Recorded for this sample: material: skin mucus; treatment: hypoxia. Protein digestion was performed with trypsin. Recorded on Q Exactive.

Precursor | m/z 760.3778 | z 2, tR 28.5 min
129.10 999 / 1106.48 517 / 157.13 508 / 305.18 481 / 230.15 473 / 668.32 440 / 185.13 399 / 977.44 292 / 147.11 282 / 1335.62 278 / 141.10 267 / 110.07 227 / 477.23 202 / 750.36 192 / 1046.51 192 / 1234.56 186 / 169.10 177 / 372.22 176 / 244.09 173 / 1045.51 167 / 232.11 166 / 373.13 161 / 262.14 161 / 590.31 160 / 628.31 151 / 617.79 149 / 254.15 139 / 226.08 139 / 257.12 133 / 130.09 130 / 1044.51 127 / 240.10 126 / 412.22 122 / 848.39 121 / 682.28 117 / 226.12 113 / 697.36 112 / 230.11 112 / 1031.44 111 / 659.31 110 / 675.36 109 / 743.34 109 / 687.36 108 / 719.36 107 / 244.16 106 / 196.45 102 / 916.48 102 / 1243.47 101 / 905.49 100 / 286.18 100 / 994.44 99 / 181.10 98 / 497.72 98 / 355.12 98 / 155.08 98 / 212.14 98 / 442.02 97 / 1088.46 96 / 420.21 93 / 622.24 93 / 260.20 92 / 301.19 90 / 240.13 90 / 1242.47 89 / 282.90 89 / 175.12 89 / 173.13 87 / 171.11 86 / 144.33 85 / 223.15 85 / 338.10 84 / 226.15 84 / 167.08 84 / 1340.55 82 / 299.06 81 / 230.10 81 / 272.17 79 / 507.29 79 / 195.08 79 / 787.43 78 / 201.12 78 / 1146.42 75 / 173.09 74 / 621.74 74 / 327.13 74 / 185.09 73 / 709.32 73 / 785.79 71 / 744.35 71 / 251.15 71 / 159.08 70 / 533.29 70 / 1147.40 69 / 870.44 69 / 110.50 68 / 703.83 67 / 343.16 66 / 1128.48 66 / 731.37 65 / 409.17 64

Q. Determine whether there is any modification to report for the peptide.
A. Nope.

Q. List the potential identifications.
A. AITKEEEELGDGTK
Probability correct: 99%

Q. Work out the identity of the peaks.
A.
  147.11 y1
  305.18 y3
  420.21 y4
  477.23 y5
  590.31 y6
  719.36 y7
  848.39 y8
  977.44 y9
  1106.48 y10
  1234.56 y11
  617.79 y11++
  1335.62 y12
  668.32 y12++
  185.13 b2
  286.18 b3
  129.10 y1-H2O
  130.09 y1-NH3
  230.15 y2-H2O
  1088.46 y10-H2O
  659.31 y12-H2O++
  157.13 a2
  343.16 internal LGDG

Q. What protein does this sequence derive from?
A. Uncharacterized LOC115580108 (cntf, A0A671X2V2), residues 90 to 103.

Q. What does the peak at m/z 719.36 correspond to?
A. m/z 719.36 is assigned as y7, that is, the last 7 residues (ELGDGTK), charge 1+.

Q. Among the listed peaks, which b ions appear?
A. b2 and b3.